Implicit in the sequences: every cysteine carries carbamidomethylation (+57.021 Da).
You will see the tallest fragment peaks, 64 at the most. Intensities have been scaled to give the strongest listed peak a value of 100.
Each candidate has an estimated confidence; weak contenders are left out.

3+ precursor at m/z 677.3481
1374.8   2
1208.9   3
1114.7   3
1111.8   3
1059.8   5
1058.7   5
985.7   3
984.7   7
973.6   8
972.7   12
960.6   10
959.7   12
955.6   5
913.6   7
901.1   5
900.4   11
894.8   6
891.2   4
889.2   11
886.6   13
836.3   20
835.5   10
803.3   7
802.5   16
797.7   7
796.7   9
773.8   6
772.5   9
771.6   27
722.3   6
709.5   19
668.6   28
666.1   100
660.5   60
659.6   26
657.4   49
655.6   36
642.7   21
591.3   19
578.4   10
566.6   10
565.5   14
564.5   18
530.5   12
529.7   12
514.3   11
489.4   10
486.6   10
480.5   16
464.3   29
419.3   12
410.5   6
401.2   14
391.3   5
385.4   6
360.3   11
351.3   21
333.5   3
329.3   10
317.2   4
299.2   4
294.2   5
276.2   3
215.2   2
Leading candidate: ELPKGATVYVSNNPAEQGR [firm, 99%]
Share of listed intensity explained: 28%
Cleavages seen: 8 of 18
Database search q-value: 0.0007
Source protein: Lipoprotein (NWMN_0782, A0A0H3K6X5)
Location: 125-143
Neutral mass: 2029.022 Da
Annotated peaks: [(657.4, "y6"), (771.6, "y7 or b15++"), (836.3, "b16++"), (564.5, "b11-H2O++ or y16+++"), (480.5, "b9++"), (959.7, "b9"), (972.7, "y9"), (360.3, "y3"), (900.4, "b17++"), (329.3, "y6++"), (489.4, "y4"), (578.4, "b6-H2O"), (796.7, "b8"), (973.6, "y9 M+1"), (894.8, "y17++"), (1058.7, "b10"), (955.6, "y9-NH3"), (891.2, "b17-H2O++")]

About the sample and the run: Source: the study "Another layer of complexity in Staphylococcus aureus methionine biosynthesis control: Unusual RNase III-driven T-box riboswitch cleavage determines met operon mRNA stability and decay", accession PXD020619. The material is from Staphylococcus aureus subsp. aureus str. Newman. Sample conditions: strain: Newman; material: cells; medium: chemically defined medium without methionine; treatment: methionine addition after methionine deprivation; dose: 10 mM methionine. The peptides result from digestion with trypsin. Low-resolution MS/MS; allow 0.5 m/z on fragment masses.